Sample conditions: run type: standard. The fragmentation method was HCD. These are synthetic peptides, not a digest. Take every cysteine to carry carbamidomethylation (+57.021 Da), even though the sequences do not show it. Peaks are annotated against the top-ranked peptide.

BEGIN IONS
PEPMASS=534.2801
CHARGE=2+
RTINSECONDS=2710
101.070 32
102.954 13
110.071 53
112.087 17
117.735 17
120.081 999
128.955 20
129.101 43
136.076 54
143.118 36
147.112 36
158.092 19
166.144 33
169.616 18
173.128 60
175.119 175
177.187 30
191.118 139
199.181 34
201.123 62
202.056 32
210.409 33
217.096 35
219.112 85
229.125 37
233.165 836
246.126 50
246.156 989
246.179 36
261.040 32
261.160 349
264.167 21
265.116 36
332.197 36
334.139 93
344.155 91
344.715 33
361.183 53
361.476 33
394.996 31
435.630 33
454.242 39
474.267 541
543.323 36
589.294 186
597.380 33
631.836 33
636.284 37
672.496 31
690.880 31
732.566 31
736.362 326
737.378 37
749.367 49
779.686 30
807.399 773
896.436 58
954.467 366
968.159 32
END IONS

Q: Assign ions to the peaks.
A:
Imm-R-NH3 112.09
Imm-F 120.08
y1-NH3 158.09
y1 175.12
internal-FA-CO 191.12
internal-FA 219.11
a2 233.17
y2 246.16
b2 261.16
b3 332.20
internal-AFD 334.14
y3-NH3 344.16
y3 361.18
y4 474.27
y5 589.29
y6 736.36
y7 807.40
y8 954.47

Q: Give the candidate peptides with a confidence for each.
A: IFAFDLDAR 99%

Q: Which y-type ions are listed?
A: y1, y2, y3, y4, y5, y6, y7 and y8.

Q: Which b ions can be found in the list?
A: b2 and b3.

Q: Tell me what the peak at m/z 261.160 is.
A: Peak m/z 261.160 -> b2: the first 2 residues (IF), charge 1+.

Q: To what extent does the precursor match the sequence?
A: The calculated m/z comes out at 534.2796, for an error of +0.8 ppm.